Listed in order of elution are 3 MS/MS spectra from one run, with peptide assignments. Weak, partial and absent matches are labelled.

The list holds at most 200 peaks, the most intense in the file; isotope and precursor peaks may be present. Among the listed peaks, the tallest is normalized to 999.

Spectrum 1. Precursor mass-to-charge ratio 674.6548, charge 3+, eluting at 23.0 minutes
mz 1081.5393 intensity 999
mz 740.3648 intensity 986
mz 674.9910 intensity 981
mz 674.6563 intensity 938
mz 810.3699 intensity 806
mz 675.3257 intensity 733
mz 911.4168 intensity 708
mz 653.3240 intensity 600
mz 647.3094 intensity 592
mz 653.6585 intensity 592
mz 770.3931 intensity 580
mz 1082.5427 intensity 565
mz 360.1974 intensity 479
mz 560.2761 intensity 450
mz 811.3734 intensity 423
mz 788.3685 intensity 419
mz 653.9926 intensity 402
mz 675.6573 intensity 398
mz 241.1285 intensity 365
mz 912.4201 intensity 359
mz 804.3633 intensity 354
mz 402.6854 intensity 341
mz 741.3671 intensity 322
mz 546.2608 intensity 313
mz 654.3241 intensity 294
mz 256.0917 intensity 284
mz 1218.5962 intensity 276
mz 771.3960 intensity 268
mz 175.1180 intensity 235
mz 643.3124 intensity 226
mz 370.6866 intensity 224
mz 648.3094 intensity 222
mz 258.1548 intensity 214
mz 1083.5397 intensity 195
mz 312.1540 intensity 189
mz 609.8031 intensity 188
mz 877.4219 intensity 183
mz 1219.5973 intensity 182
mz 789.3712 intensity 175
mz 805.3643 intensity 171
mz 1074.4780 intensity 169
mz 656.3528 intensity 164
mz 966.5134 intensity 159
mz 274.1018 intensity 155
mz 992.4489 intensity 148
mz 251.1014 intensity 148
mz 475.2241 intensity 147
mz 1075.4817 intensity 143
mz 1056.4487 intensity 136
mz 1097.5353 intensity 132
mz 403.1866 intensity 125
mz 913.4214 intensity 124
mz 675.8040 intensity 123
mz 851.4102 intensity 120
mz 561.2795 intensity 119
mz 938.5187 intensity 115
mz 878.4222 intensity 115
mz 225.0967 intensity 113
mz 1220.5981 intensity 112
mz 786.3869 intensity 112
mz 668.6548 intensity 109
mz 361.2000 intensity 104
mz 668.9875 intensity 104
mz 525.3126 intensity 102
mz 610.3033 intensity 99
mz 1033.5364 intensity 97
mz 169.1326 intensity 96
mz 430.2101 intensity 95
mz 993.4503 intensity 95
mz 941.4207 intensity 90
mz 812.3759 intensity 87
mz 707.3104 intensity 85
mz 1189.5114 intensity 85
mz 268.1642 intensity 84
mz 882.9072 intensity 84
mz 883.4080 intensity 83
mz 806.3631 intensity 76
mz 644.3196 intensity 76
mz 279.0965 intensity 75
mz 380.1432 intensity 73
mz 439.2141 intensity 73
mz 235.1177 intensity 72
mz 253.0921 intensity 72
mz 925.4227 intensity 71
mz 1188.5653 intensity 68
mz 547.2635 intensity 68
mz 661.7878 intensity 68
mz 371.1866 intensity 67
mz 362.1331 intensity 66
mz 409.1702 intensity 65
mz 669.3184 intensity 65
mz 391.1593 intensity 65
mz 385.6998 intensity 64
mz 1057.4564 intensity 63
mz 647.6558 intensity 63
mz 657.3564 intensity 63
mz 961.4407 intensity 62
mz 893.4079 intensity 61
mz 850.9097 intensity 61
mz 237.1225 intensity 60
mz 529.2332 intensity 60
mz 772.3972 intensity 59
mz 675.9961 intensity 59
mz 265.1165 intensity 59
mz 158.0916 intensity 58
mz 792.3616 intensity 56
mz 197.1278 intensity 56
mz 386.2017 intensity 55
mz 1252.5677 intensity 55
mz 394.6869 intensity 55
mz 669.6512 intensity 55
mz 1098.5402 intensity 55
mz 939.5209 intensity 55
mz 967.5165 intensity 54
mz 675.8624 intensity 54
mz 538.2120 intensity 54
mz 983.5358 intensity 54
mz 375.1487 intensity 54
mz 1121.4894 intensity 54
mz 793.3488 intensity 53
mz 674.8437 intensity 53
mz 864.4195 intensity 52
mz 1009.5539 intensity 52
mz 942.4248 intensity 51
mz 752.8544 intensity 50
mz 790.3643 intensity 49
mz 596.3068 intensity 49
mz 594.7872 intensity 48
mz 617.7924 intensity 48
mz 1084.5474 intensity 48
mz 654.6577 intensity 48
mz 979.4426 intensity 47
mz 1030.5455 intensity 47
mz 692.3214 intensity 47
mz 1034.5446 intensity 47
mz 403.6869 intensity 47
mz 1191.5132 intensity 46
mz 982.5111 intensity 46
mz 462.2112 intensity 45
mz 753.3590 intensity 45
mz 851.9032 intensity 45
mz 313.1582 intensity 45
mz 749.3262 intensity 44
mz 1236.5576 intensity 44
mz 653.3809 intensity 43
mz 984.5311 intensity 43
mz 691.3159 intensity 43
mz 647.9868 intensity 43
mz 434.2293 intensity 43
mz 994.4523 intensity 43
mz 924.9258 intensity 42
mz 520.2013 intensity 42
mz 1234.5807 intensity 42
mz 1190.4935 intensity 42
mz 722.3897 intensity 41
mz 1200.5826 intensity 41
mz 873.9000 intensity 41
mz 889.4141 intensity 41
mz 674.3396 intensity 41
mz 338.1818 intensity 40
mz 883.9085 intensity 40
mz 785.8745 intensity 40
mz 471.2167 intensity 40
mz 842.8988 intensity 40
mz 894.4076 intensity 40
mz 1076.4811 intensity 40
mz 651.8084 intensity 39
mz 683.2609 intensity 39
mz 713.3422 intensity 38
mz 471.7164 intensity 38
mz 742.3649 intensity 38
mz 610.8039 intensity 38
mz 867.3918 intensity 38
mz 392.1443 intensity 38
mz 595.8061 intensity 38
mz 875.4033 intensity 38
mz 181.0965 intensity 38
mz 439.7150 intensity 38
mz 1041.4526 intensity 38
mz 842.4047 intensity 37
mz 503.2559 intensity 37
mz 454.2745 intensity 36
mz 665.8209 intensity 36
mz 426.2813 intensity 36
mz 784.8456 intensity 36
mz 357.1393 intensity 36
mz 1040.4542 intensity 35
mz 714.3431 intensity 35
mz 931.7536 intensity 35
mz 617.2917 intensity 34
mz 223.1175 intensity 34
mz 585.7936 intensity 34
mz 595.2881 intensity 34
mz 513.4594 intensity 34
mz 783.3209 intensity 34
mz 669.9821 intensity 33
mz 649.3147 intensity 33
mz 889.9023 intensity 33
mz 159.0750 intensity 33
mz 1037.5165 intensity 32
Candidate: unknown

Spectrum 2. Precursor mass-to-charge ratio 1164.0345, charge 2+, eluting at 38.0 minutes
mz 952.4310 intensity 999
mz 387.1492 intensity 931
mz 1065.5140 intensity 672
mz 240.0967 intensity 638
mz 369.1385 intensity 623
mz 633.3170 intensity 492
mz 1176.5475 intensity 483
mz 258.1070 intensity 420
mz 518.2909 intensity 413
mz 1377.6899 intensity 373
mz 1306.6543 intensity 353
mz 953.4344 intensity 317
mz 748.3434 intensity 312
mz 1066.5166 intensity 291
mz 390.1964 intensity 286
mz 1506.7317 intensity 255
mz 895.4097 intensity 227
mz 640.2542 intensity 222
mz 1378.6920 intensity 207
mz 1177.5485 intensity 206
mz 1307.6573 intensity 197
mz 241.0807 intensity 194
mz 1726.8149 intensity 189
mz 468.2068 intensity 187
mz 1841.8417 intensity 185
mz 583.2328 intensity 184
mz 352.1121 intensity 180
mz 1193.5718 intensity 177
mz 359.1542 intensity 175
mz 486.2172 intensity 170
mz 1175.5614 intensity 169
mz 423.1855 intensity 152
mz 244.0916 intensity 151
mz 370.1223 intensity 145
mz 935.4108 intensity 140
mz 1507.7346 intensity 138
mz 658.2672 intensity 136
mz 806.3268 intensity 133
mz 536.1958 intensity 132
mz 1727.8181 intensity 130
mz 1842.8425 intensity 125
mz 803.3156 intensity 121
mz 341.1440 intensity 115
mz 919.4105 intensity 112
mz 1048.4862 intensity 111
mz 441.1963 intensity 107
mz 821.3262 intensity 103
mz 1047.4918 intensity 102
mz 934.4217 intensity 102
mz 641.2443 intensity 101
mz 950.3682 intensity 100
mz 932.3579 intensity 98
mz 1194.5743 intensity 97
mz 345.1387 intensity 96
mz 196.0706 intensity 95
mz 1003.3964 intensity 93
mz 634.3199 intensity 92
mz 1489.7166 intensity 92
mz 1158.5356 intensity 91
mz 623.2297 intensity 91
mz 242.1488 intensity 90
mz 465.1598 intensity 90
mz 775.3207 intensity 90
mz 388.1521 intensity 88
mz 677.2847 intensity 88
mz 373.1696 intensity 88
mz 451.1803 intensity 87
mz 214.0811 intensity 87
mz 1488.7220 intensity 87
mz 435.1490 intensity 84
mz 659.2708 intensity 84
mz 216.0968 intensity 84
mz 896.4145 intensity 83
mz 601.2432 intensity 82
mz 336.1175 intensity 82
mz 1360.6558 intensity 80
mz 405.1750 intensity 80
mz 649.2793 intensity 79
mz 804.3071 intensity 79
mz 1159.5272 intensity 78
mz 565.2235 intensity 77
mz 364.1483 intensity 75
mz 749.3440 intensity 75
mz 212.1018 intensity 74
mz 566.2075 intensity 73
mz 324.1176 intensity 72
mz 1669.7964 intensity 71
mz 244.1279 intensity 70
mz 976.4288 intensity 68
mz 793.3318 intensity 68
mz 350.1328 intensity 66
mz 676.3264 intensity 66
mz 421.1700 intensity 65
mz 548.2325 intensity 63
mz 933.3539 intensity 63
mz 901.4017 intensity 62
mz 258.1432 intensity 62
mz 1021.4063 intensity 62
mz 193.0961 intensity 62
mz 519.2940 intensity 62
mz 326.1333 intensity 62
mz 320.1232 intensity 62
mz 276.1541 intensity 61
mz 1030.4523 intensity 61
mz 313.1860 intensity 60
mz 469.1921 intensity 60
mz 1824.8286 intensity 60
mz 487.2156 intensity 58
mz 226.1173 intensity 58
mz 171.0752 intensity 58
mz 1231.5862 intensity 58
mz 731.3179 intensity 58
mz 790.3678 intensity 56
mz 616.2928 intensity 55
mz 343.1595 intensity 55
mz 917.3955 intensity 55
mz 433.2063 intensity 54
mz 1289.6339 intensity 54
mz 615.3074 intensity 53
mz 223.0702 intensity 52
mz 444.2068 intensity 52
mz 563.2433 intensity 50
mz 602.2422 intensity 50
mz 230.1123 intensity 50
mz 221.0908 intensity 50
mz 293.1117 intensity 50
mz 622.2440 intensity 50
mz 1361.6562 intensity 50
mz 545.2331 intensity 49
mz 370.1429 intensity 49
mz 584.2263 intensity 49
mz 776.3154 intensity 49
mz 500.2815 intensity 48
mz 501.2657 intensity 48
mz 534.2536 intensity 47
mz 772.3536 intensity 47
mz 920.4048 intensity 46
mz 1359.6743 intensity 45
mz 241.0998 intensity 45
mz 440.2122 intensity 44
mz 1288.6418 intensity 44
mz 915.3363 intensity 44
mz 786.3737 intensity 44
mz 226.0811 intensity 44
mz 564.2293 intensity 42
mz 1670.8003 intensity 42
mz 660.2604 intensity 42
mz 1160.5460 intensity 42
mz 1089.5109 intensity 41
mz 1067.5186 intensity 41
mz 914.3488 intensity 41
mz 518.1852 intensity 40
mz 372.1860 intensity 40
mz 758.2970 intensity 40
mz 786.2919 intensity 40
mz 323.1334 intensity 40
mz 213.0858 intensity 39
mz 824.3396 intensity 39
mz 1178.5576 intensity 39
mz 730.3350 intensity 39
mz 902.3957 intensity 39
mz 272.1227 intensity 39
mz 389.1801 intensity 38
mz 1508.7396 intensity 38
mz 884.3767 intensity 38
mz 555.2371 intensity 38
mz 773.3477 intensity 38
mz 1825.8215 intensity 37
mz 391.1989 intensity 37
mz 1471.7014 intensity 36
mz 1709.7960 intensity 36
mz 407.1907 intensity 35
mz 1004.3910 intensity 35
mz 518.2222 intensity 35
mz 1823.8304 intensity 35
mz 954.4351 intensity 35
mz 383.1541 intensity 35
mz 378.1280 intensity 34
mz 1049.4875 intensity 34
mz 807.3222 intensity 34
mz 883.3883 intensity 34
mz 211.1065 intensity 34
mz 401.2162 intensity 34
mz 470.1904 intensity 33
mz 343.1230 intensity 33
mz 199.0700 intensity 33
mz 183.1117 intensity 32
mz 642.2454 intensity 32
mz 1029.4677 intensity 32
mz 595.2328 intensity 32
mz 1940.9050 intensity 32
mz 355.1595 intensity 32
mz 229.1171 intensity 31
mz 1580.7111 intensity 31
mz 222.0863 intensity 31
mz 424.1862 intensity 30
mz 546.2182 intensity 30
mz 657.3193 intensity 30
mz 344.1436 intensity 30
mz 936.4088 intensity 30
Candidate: [+42.0106]-TNEVDGYEALQLGFDDKNEK [0.45]; else something else [0.55]
Annotation: 952.4310 (y8), 387.1492 (b3), 1065.5140 (y9), 240.0967 (b2-H2O), 369.1385 (b3-H2O), 633.3170 (y5), 1176.5475 (y10-NH3), 258.1070 (b2), 518.2909 (y4), 1377.6899 (y12), 1306.6543 (y11), 953.4344 (y8 isotope), 748.3434 (y6), 1066.5166 (y9 isotope), 390.1964 (y3), 1506.7317 (y13), 895.4097 (y7), 640.2542 (b6-H2O), 1378.6920 (y12 isotope), 1177.5485 (y10-NH3 isotope), 1307.6573 (y11 isotope), 241.0807 (b2-NH3), 1726.8149 (y15), 468.2068 (b4-H2O), 1841.8417 (y16), 583.2328 (b5-H2O), 1193.5718 (y10), 359.1542 (a3), 486.2172 (b4), 1175.5614 (y10-H2O), 244.0916 (NE internal), 370.1223 (b3-NH3), 935.4108 (y8-NH3), 1507.7346 (y13 isotope), 658.2672 (b6), 1727.8181 (y15 isotope), 1842.8425 (y16 isotope), 803.3156 (b7-H2O), 1048.4862 (y9-NH3), 821.3262 (b7), 934.4217 (y8-H2O), 950.3682 (b8), 932.3579 (b8-H2O), 1194.5743 (y10 isotope), 1003.3964 (b9-H2O), 634.3199 (y5 isotope), 1489.7166 (y13-NH3), 242.1488 (LQ internal), 465.1598 (DGYE internal), 388.1521 (b3 isotope), 373.1696 (y3-NH3), 1488.7220 (y13-H2O), 435.1490 (GFDD internal), 659.2708 (b6 isotope), 216.0968 (NE-CO internal), 896.4145 (y7 isotope), 601.2432 (b5), 336.1175 (DGY internal), 1360.6558 (y12-NH3), 804.3071 (b7-NH3), 364.1483 (YEA internal), 749.3440 (y6 isotope), 1669.7964 (y14), 244.1279 (DK internal), 793.3318 (a7), 350.1328 (GYE internal), 421.1700 (GYEA internal), 933.3539 (b8-H2O isotope), 258.1432 (y2-H2O), 1021.4063 (b9), 193.0961 (GY-CO internal), 519.2940 (y4 isotope), 326.1333 (EVD-H2O internal), 320.1232 (GFD internal), 276.1541 (y2), 313.1860 (ALQ internal), 469.1921 (b4-NH3), 1824.8286 (y16-NH3), 487.2156 (DKNE internal), 731.3179 (y6-NH3), 616.2928 (y5-NH3), 343.1595 (NEV internal), 433.2063 (LGFD internal), 1289.6339 (y11-NH3), 615.3074 (y5-H2O), 602.2422 (b5 isotope), 230.1123 (a2), 221.0908 (GY internal), 293.1117 (YE internal), 1361.6562 (y12-NH3 isotope), 370.1429 (b3-H2O isotope), 500.2815 (y4-H2O), 501.2657 (y4-NH3), 1359.6743 (y12-H2O), 241.0998 (b2-H2O isotope), 1288.6418 (y11-H2O), 226.0811 (NE-H2O internal), 1670.8003 (y14 isotope), 1067.5186 (y9 2nd isotope), 372.1860 (y3-H2O), 1178.5576 (y10-NH3 2nd isotope), 730.3350 (y6-H2O), 272.1227 (VDG internal), 1508.7396 (y13 2nd isotope), 1825.8215 (y16-NH3 isotope), 391.1989 (y3 isotope), 1709.7960 (y15-NH3), 1004.3910 (b9-H2O isotope), 1823.8304 (y16-H2O), 954.4351 (y8 2nd isotope), 378.1280 (FDD internal), 1049.4875 (y9-NH3 isotope), 211.1065 (EV-H2O internal), 1940.9050 (y17), 229.1171 (EV internal), 344.1436 (EVD internal), 936.4088 (y8-NH3 isotope)

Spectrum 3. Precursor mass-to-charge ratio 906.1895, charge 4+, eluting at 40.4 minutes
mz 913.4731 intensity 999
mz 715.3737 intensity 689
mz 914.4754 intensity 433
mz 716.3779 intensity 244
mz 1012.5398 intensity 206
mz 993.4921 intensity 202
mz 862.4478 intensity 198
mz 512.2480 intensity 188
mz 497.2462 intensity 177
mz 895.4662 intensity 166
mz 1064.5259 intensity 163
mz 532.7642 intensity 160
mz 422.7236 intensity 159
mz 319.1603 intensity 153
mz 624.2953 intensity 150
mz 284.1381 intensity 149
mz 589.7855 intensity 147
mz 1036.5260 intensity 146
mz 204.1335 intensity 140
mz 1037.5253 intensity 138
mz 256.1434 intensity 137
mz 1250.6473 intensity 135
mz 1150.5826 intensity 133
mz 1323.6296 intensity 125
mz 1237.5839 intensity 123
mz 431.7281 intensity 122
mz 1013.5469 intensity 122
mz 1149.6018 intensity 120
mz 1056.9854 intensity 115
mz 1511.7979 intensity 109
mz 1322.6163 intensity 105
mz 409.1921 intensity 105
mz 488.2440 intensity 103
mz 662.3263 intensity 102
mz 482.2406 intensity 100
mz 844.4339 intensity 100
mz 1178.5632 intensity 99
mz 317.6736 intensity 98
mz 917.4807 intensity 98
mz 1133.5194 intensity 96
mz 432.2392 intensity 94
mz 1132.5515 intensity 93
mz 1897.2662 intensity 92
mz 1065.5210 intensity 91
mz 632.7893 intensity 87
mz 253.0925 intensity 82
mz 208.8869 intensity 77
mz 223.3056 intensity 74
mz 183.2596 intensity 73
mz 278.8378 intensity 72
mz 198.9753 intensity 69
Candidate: HDRPGVLSMANSGPGTN[+0.9840]GSQFFITHVPTPWLDGK [0.80]; else something else [0.20]
Annotation: 913.4731 (y8), 715.3737 (y6), 914.4754 (y8 isotope), 716.3779 (y6 isotope), 1012.5398 (y9), 993.4921 (b9), 862.4478 (b8), 512.2480 (PWLD internal), 497.2462 (b9(2+)), 895.4662 (y8-H2O), 1064.5259 (b10), 532.7642 (b10(2+)), 422.7236 (b8-H2O(2+)), 319.1603 (y3), 624.2953 (b12-H2O(2+)), 284.1381 (PW internal), 589.7855 (b11(2+)), 1036.5260 (a10), 204.1335 (y2), 1037.5253 (a10 isotope), 256.1434 (PW-CO internal), 1250.6473 (y11), 1323.6296 (b13 isotope), 431.7281 (b8(2+)), 1013.5469 (y9 isotope), 1149.6018 (y10), 1322.6163 (b13), 409.1921 (b3), 488.2440 (b9-H2O(2+)), 662.3263 (b6), 482.2406 (PTPW internal), 844.4339 (b8-H2O), 1178.5632 (b11), 432.2392 (y4), 1065.5210 (b10 isotope), 253.0925 (b2)

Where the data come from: Origin (species): Flavobacterium johnsoniae UW101. The study characterises the O-glycoproteome of the gliding Bacteroidota bacterium Flavobacterium johnsoniae, identifying glycosylation sites and the major glycan structure. Cells were fractionated into membrane (cell envelope), soluble and culture fluid fractions. Each fraction was separated by SDS-PAGE into 12 bands and analysed. Proteins were proteolysed with trypsin. Spectra were acquired on Orbitrap Fusion Lumos.